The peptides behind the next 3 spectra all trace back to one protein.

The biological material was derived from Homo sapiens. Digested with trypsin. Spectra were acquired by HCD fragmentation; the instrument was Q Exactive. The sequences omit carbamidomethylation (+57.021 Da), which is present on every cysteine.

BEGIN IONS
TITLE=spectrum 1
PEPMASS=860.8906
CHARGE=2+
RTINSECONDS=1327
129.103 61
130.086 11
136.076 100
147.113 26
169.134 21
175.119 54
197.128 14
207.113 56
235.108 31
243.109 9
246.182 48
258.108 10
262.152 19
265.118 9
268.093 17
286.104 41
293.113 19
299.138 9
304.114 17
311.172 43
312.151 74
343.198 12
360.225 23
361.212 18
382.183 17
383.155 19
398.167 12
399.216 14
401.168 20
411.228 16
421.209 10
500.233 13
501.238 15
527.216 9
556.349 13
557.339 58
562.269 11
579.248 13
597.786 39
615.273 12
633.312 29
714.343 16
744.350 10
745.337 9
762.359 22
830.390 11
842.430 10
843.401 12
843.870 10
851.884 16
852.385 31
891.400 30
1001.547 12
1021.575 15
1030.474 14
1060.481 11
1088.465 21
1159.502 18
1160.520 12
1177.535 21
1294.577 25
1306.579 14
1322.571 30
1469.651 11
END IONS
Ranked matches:
1) AYYEFREEAYHSR - very strong
Ion assignments:
immonium Y	136.076
y1	175.119
a2	207.113
b2	235.108
y2	262.152
int. YE-CO	265.118
int. YE	293.113
y3-NH3	382.183
b3	398.167
y3	399.216
b4	527.216
y4	562.269
y9²⁺	597.786
y5	633.312
y6-H2O	744.350
y6-NH3	745.337
y6	762.359
b6	830.390
p-H2O²⁺	851.884
p-NH3²⁺	852.385
y7	891.400
y8-NH3	1030.474
a8	1060.481
b8	1088.465
b9	1159.502
y9-NH3	1177.535
a10	1294.577
y10-NH3	1306.579
b10	1322.571
y11-NH3	1469.651

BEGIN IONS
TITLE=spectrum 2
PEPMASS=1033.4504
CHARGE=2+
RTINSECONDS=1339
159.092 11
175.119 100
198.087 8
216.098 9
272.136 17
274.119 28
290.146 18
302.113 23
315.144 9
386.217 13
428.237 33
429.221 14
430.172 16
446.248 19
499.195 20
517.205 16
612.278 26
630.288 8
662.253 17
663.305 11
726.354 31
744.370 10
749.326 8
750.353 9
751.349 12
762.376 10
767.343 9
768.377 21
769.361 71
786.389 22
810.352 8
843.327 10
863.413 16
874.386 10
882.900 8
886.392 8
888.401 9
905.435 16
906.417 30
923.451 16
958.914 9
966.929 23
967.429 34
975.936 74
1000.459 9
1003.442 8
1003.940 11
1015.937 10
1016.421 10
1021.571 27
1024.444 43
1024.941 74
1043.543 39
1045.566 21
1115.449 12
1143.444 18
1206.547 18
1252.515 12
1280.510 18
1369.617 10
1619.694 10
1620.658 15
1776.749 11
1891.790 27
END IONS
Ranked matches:
1) DWQSYYYHHPQDRDR - very strong
Ion assignments:
immonium W	159.092
y1	175.119
int. QS-H2O	198.087
int. QS	216.098
y2-H2O	272.136
a2	274.119
y2	290.146
b2	302.113
int. WQ	315.144
y3-H2O	428.237
y3-NH3	429.221
b3	430.172
y3	446.248
b4-H2O	499.195
b4	517.205
y9²⁺	612.278
b5-H2O	662.253
y6-H2O	768.377
y6-NH3	769.361
y6	786.389
y12-NH3²⁺	810.352
b6	843.327
y13-NH3²⁺	874.386
y13²⁺	882.900
y7-H2O	905.435
y7-NH3	906.417
y7	923.451
y14-H2O²⁺	966.929
y14-NH3²⁺	967.429
y14²⁺	975.936
p-H2O²⁺	1024.444
p-NH3²⁺	1024.941
b8	1143.444
y9-NH3	1206.547
a9	1252.515
b9	1280.510
y10-NH3	1369.617
y12-NH3	1619.694
b12	1620.658
b13	1776.749
b14	1891.790

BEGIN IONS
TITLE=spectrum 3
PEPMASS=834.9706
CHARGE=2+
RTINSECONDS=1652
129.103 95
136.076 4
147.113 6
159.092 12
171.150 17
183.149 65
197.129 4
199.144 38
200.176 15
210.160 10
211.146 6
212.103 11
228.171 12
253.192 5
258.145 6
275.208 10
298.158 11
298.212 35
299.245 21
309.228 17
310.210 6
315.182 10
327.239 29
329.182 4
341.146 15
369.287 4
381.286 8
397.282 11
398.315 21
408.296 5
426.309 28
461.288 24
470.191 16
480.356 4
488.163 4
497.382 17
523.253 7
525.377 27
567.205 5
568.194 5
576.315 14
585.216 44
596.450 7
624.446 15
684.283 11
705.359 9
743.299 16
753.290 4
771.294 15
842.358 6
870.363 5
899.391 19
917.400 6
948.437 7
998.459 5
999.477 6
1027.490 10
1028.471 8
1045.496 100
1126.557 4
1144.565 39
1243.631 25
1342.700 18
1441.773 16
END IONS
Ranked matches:
1) KVVVVVPNEEDWKK - very strong
Ion assignments:
y1-H2O	129.103
y1	147.113
immonium W	159.092
int. VV-CO	171.150
int. VP	197.129
int. VV	199.144
a2	200.176
b2-H2O	210.160
b2-NH3	211.146
int. PN	212.103
b2	228.171
y2	275.208
int. VVV	298.212
a3	299.245
b3-H2O	309.228
b3-NH3	310.210
int. WK	315.182
b3	327.239
int. PNE	341.146
int. VVVV	397.282
a4	398.315
b4-H2O	408.296
b4	426.309
y3	461.288
int. PNEE	470.191
int. NEED	488.163
a5	497.382
y8²⁺	523.253
b5	525.377
y4	576.315
int. PNEED	585.216
a6	596.450
b6	624.446
y5	705.359
int. PNEEDW	771.294
y7	948.437
y8-H2O	1027.490
y8-NH3	1028.471
y8	1045.496
y9-H2O	1126.557
y9	1144.565
y10	1243.631
y11	1342.700
y12	1441.773

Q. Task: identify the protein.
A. Heterogeneous nuclear ribonucleoprotein U-like protein 2 (HNRNPUL2, Q1KMD3).

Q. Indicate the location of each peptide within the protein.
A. AYYEFREEAYHSR (213-225), KVVVVVPNEEDWKK (558-571), DWQSYYYHHPQDRDR (721-735).

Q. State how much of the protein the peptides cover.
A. They cover 42 of 747 residues (6%).